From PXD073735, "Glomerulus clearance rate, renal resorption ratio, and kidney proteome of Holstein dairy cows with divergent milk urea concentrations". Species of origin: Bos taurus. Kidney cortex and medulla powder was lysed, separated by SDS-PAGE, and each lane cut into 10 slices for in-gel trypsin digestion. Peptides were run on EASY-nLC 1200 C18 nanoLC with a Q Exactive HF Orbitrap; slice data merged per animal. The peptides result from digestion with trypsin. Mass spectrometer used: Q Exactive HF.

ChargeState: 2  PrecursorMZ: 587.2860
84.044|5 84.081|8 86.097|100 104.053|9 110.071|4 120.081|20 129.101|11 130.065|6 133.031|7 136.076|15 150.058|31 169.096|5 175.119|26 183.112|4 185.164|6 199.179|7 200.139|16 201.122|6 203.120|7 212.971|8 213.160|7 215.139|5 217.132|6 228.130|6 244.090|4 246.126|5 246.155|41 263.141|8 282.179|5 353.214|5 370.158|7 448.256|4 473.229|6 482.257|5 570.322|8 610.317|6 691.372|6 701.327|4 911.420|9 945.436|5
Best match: APLAEQWDLM - very strong, 99%
Modified residues: none | Precursor error: +3.3 ppm | Intensity explained: 42% | Backbone bonds with an ion: 7 of 9 | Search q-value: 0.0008 | Protein: Amine oxidase [flavin-containing] B (MAOB, P56560) | Protein positions: 137-146 | Organism: Bos taurus | Neutral mass: 1172.557 Da | Order not shown by the fragments: A1-P2, W7-D8
Ions assigned: 84.044 imm. E-H2O | 86.097 imm. L/I | 104.053 imm. M | 150.058 y1+ | 169.096 b2+ | 263.141 y2+ | 282.179 b3+ | 353.214 b4+ | 482.257 b5+ | 610.317 b6+ | 911.420 b8+